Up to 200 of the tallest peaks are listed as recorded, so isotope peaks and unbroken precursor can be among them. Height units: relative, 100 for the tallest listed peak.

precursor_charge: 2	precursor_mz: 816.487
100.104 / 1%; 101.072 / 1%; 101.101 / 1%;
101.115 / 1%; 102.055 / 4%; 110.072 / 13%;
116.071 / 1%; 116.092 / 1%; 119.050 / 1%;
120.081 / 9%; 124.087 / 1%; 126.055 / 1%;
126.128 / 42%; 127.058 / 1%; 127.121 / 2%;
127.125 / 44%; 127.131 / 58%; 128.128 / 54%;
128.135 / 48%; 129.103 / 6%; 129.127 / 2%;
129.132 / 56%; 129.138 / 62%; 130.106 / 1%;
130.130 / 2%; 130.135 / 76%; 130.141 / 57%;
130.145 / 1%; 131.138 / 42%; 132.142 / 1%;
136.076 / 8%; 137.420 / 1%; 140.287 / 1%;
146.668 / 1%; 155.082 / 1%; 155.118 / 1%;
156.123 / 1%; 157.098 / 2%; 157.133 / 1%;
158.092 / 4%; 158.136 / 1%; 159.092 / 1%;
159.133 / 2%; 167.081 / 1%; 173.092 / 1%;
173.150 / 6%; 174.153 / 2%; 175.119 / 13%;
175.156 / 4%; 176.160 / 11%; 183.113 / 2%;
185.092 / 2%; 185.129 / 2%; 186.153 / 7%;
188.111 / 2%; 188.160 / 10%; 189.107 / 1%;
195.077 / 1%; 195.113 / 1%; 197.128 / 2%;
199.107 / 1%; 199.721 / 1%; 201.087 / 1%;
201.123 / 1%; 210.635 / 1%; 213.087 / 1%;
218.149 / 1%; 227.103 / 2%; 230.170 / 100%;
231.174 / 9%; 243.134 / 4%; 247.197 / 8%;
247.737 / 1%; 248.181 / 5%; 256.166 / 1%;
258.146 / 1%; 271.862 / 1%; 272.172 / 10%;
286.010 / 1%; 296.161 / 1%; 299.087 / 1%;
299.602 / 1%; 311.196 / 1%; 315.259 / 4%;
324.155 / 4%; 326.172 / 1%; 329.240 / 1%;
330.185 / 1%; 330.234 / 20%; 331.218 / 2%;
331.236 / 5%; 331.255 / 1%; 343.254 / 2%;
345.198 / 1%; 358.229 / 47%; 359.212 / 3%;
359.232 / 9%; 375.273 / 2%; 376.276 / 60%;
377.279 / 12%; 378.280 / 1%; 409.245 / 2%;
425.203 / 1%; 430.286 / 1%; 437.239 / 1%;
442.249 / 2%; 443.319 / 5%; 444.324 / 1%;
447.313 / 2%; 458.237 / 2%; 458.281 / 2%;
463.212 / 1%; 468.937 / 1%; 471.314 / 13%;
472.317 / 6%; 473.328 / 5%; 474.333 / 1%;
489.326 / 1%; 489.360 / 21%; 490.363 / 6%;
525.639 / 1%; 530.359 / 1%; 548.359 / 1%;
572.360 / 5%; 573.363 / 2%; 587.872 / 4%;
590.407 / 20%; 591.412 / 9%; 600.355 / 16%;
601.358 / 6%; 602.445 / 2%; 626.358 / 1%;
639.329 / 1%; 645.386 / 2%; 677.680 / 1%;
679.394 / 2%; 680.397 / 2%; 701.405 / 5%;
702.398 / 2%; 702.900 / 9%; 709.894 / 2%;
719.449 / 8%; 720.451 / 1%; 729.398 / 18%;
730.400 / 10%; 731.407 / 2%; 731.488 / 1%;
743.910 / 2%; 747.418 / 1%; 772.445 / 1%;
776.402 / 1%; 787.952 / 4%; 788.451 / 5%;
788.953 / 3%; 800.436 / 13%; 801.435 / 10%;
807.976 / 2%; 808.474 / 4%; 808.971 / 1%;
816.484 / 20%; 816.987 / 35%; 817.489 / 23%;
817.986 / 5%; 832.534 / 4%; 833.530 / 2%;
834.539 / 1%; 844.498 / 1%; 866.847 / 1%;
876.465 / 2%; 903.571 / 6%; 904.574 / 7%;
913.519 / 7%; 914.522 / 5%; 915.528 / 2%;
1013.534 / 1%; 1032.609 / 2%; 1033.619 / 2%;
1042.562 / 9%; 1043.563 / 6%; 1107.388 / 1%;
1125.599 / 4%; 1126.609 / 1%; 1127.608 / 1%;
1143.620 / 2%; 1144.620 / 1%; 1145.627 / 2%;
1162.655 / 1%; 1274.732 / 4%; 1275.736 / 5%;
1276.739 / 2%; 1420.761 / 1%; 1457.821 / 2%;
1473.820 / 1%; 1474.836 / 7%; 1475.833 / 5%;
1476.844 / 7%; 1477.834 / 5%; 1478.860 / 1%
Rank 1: [TMT6plex]-QLEEALETLK[TMT6plex]
P(correct): 99%
Theoretical neutral mass: 1630.9547 Da; Explained intensity: 78%; Precursor neutral mass: 1630.959 Da; Order taken from the database: none
Annotation: tag ion = 230.170 | reporter = 130.135 | reporter = 129.138 | y1 = 376.276 | reporter = 127.131 | reporter = 130.141 | reporter = 129.132 | reporter = 128.128 | reporter = 128.135 | b1 = 358.229 | reporter = 127.125 | reporter = 126.128 | reporter = 131.138 | p++ 13C = 816.987 | p++ 13C2 = 817.489 | y2 = 489.360 | a1 = 330.234 | y3 = 590.407 | p++ = 816.484 | b4 = 729.398 | b3 = 600.355 | b2 = 471.314 | b5 = 800.436 | y1 13C = 377.279 | b5 13C = 801.435 | b4 13C = 730.400 | tag ion 13C = 231.174 | y3 13C = 591.412 | b1 13C = 359.232 | b7 = 1042.562 | y4 = 719.449 | b6 = 913.519 | b3 13C = 601.358 | b7 13C = 1043.563 | y2 13C = 490.363 | b2 13C = 472.317 | y6 = 903.571 | a4 = 701.405 | a3 = 572.360 | y9 13C = 1275.736 | p++ 13C3 = 817.986 | a1 13C = 331.236 | b6 13C = 914.522 | a2 = 443.319 | y5 = 832.534 | imm E = 102.055 | y9 = 1274.732 | b8-H2O = 1125.599 | int. LE = 243.134 | a3 13C = 573.363 | b4 13C2 = 731.407 | p-NH3++ = 807.976 | b6 13C2 = 915.528 | reporter = 129.127 | y5 13C = 833.530 | y7 13C = 1033.619 | y7 = 1032.609 | reporter = 127.121 | reporter = 130.130 | y9 13C2 = 1276.739 | int. AL = 185.129 | b8-H2O 13C = 1126.609 | int. EA = 201.087 | int. AL-CO = 157.133 | y4 13C = 720.451 | imm Q = 101.072 | b8-H2O 13C2 = 1127.608 | a5 = 772.445 | y5 13C2 = 834.539 | y1 13C2 = 378.280 | reporter 13C = 132.142 | a2 13C = 444.324 | reporter = 130.145 | int. EA-CO = 173.092

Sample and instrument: The sample analysed here came from Mus musculus. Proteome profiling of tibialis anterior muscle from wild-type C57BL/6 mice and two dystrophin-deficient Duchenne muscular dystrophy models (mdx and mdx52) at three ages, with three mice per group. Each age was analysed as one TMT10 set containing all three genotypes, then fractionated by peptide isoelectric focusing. The peptides come from proteins digested with trypsin. Acquisition details: instrument Q Exactive, fragmentation HCD.